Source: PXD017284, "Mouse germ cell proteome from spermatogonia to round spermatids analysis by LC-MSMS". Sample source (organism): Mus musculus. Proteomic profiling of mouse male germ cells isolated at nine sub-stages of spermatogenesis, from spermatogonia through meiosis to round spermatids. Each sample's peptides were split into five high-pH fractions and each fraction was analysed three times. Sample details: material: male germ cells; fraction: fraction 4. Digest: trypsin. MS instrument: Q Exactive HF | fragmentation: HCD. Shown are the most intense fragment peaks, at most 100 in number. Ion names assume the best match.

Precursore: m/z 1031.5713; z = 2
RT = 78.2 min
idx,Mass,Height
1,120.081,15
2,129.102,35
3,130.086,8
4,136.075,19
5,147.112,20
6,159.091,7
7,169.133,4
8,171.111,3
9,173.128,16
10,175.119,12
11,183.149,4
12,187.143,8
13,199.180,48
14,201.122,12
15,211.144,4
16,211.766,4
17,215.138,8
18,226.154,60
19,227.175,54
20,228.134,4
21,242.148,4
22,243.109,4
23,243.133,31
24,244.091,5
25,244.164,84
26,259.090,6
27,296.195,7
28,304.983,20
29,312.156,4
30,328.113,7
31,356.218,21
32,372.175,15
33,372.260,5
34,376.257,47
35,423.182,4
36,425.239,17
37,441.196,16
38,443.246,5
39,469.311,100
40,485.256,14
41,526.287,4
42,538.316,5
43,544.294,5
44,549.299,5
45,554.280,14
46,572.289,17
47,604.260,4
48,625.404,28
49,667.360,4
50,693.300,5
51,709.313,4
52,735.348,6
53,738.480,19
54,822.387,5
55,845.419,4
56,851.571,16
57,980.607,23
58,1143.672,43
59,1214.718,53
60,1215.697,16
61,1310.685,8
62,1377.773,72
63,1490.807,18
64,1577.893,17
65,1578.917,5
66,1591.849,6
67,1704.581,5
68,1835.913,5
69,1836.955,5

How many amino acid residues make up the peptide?
The peptide has 18 residues.

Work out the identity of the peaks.
469.31 y4
244.16 y2
1377.77 y12
226.15 y2-H2O
227.18 b2
1214.72 y11
199.18 a2
1143.67 y10
129.10 y1-H2O
243.13 LE internal
625.40 y6
980.61 y9
356.22 b3
147.11 y1
738.48 y7
136.08 imm Y
572.29 b5
1577.89 y14
851.57 y8
173.13 SL-CO internal
372.18 LEE internal
554.28 b5-H2O
485.26 b4
201.12 SL internal
130.09 y1-NH3
215.14 LE-CO internal
259.09 EE internal
544.29 a5
372.26 y3
667.36 b6-H2O
171.11 LG internal

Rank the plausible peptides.
ILEESLYAYEILGVPKPK
Probability: 0.99
Runners-up: none found

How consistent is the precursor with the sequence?
With a calculated m/z of 1031.5772, the error comes to -5.7 ppm.

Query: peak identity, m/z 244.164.
The peak at m/z 244.164 belongs to y2, i.e. the last 2 residues (PK), charge 1+.

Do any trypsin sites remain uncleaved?
None.

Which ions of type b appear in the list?
b2, b3, b4 and b5.